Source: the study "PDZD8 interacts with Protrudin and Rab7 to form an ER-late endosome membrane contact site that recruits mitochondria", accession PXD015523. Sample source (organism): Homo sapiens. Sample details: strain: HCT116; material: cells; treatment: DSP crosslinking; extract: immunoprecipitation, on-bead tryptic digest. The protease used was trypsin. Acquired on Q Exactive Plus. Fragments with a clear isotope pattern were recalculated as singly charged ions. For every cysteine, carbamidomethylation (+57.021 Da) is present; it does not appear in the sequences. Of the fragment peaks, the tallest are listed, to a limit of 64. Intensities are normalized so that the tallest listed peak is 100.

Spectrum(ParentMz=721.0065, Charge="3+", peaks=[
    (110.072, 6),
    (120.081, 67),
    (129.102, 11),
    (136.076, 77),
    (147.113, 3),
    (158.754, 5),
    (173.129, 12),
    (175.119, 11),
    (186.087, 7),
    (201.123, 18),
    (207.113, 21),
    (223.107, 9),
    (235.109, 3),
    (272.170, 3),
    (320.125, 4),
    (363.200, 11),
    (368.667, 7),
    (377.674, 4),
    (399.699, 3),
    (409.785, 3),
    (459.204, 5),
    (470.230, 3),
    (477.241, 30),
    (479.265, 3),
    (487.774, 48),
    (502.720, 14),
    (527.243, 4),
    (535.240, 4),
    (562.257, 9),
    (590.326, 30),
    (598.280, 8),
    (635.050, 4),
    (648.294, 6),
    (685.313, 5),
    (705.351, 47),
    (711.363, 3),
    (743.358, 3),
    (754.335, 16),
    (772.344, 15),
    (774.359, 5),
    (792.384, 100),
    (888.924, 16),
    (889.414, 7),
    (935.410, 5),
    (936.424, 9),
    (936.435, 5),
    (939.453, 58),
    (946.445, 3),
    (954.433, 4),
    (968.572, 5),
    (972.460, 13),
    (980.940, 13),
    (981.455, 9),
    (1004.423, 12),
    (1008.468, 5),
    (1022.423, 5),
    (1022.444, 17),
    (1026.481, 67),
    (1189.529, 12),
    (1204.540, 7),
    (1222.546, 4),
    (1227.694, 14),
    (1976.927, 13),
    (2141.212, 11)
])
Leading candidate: LSPPSSSAASSYSFSDLNSTR (99%)
PTMs: none
Chemical formula: C91H141N25O36
Error: +0.3 ppm
Matched intensity: 63%
Protein match: Emerin (EMD, P50402)
Species: Homo sapiens
Observed mass: 2159.998 Da
Order taken from the database: L1-S2, P3-S11, S19-T20
Fragment ions: 120.081: F immonium | 136.076: Y immonium | 173.129: a2 | 175.119: y1 | 201.123: b2 | 207.113: internal SF-CO | 235.109: internal SF | 363.200: y3 | 470.230: y8 2+ | 477.241: y4 | 527.243: internal PPSSSA | 590.326: y5 | 705.351: y6 | 792.384: y7 | 939.453: y8 | 972.460: b11 | 980.940: y19 2+ | 1008.468: y9-H2O | 1026.481: y9 | 1204.540: b13-H2O | 1222.546: b13